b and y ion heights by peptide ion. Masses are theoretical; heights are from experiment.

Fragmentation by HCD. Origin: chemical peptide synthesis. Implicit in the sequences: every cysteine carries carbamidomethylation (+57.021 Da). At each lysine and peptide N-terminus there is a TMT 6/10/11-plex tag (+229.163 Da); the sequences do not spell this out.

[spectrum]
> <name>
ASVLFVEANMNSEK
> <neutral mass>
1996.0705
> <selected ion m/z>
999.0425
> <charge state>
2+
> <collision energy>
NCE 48
• 301.207 58 "b1+"
• 376.276 16 "y1+"
• 388.239 100 "b2+"
• 487.308 59 "b3+"
• 505.318 4 "y2+"
• 592.350 4 "y3+"
• 600.392 38 "b4+"
• 706.393 2 "y4+"
• 747.460 14 "b5+"
• 837.434 1 "y5+"
• 846.529 3 "b6+"
• 975.571 2 "b7+"

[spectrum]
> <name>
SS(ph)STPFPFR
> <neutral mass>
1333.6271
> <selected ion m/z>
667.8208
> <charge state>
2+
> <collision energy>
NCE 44
• 175.119 100 "y1+"
• 317.202 38 "b1+"
• 322.187 4 "y2+"
• 419.240 25 "y3+"
• 484.201 2 "b2+"
• 566.309 3 "y4+"
• 663.361 19 "y5+"
• 672.280 2 "b4+"
• 764.409 4 "y6+"
• 851.441 5 "y7+"

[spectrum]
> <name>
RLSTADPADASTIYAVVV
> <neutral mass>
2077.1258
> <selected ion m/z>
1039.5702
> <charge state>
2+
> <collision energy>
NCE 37
• 217.155 7 "y2+"
• 386.271 4 "b1+"
• 578.812 66 "b9++"
• 614.330 23 "b10++"
• 657.846 32 "b11++"
• 708.370 80 "b12++"
• 758.472 3 "b5+"
• 764.912 47 "b13++"
• 846.444 43 "b14++"
• 873.499 100 "b6+"
• 881.962 26 "b15++"
• 931.497 3 "b16++"
• 1041.589 3 "b8+"
• 1156.616 11 "b9+"
• 1227.653 2 "b10+"
• 1314.685 2 "b11+"
• 1415.733 5 "b12+"
• 1528.817 2 "b13+"

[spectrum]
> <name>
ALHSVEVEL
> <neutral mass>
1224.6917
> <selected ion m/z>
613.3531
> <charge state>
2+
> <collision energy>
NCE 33
• 261.145 2 "y2+"
• 301.207 1 "b1+"
• 319.695 23 "b4++"
• 369.229 12 "b5++"
• 414.291 4 "b2+"
• 433.750 100 "b6++"
• 483.285 21 "b7++"
• 547.806 15 "b8++"
• 551.350 7 "b3+"
• 638.382 7 "b4+"
• 737.451 5 "b5+"
• 866.493 9 "b6+"
• 965.562 2 "b7+"

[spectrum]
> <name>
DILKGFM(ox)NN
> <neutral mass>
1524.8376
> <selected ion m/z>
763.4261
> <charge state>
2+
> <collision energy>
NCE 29
• 133.061 5 "y1+"
• 247.104 10 "y2+"
• 345.197 100 "b1+"
• 394.139 9 "y3+"
• 458.281 53 "b2+"
• 464.815 82 "b4++"
• 493.326 25 "b5++"
• 566.860 74 "b6++"
• 571.365 41 "b3+"
• 598.229 3 "y5+"
• 640.378 41 "b7++"
• 697.399 77 "b8++"
• 928.623 16 "b4+"
• 955.487 13 "y6+"
• 985.645 7 "b5+"
• 1068.571 10 "y7+"
• 1132.713 8 "b6+"
• 1181.655 10 "y8+"

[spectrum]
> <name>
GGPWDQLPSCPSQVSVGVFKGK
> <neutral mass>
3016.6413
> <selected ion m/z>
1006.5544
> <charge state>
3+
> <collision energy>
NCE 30
• 344.213 6 "b2+"
• 376.276 18 "y1+"
• 433.297 13 "y2+"
• 469.315 6 "y4++"
• 547.360 12 "y6++"
• 596.895 8 "y7++"
• 627.345 7 "b4+"
• 640.411 17 "y8++"
• 689.945 8 "y9++"
• 742.372 42 "b5+"
• 753.974 5 "y10++"
• 846.016 30 "y12++"
• 870.431 32 "b6+"
• 926.032 6 "y13++"
• 937.624 14 "y4+"
• 969.548 7 "y14++"
• 983.515 100 "b7+"
• 1018.074 65 "y15++"
• 1036.692 6 "y5+"
• 1074.616 10 "y16++"
• 1093.713 37 "y6+"
• 1138.646 25 "y17++"
• 1167.600 9 "b9+"
• 1192.782 8 "y7+"
• 1279.814 27 "y8+"
• 1293.183 12 "b20++"
• 1327.630 24 "b10+"
• 1378.882 9 "y9+"

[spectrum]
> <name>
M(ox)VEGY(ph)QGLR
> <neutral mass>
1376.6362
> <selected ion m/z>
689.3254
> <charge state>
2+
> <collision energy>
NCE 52
• 175.119 100 "y1+"
• 288.203 13 "y2+"
• 345.224 16 "y3+"
• 377.206 9 "b1+"
• 473.283 5 "y4+"
• 476.274 3 "b2+"
• 605.317 1 "b3+"
• 662.338 4 "b4+"
• 716.313 2 "y5+"
• 773.334 8 "y6+"
• 1001.445 2 "y8+"

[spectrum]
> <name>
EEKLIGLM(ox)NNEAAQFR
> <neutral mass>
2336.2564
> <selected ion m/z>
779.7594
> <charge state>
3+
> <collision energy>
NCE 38
• 175.119 87 "y1+"
• 322.187 20 "y2+"
• 359.213 49 "b1+"
• 423.260 77 "b3++"
• 450.246 15 "y3+"
• 479.802 89 "b4++"
• 488.255 60 "b2+"
• 521.283 22 "y4+"
• 536.344 55 "b5++"
• 564.855 100 "b6++"
• 592.320 62 "y5+"
• 621.397 43 "b7++"
• 694.915 5 "b8++"
• 721.363 22 "y6+"
• 835.406 20 "y7+"
• 845.513 23 "b3+"
• 949.449 32 "y8+"
• 958.597 17 "b4+"
• 1071.681 8 "b5+"
• 1128.703 11 "b6+"

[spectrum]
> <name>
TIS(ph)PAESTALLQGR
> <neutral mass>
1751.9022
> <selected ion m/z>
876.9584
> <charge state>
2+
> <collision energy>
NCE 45
• 175.119 100 "y1+"
• 232.140 16 "y2+"
• 331.218 88 "b1+"
• 360.199 12 "y3+"
• 444.302 22 "b2+"
• 473.283 11 "y4+"
• 657.404 7 "y6+"
• 758.452 3 "y7+"
• 779.390 1 "b5+"
• 845.484 15 "y8+"
• 974.527 4 "y9+"
• 1045.564 3 "y10+"
• 1142.616 19 "y11+"